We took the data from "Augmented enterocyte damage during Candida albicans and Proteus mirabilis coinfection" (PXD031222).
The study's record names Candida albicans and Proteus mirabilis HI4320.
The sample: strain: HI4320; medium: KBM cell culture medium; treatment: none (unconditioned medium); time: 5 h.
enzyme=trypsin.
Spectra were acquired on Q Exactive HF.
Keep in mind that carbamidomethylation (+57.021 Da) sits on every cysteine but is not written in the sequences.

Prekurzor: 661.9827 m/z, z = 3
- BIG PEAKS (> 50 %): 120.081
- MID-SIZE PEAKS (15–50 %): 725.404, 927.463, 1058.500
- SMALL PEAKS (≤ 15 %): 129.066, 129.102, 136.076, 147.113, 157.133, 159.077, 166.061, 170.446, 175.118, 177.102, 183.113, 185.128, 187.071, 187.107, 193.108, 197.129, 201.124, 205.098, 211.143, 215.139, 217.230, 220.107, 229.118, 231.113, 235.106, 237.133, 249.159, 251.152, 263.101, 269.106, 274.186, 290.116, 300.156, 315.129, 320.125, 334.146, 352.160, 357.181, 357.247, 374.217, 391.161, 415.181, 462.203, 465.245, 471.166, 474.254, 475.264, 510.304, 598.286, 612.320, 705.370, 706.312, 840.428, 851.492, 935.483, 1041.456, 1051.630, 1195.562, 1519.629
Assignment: AGFDAIDVHMSDLHTAQR
Estimated confidence: 0.99
PTMs: none; Chemical formula: C84H130N26O28S; Calculated monoisotopic mass: 1982.9269 Da; Precursor mass error: -0.3 ppm; Matched intensity: 76%; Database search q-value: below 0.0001; Species: Proteus mirabilis
Assigned peaks: 175.118 is y1, 374.217 is y3, 475.264 is y4, 612.320 is y5, 725.404 is y6, 840.428 is y7, 927.463 is y8, 1058.500 is y9, 1195.562 is y10, 598.286 is y10 2+, 129.066 is b2, 391.161 is b4, 462.203 is b5, 357.181 is y3-NH3, 157.133 is internal AI-CO, 159.077 is internal DA-CO, 177.102 is internal GF-CO, 185.128 is internal AI, 187.071 is internal DA, 201.124 is internal ID-CO, 205.098 is internal GF, 229.118 is internal ID, 235.106 is internal FD-CO, 237.133 is internal VH, 251.152 is internal LH, 263.101 is internal FD, 269.106 is internal HM, 300.156 is internal DAI, 320.125 is internal GFD, 352.160 is internal DVH, 415.181 is internal DAID, 465.245 is internal IDVH, 471.166 is internal HMSD, 120.081 is immonium F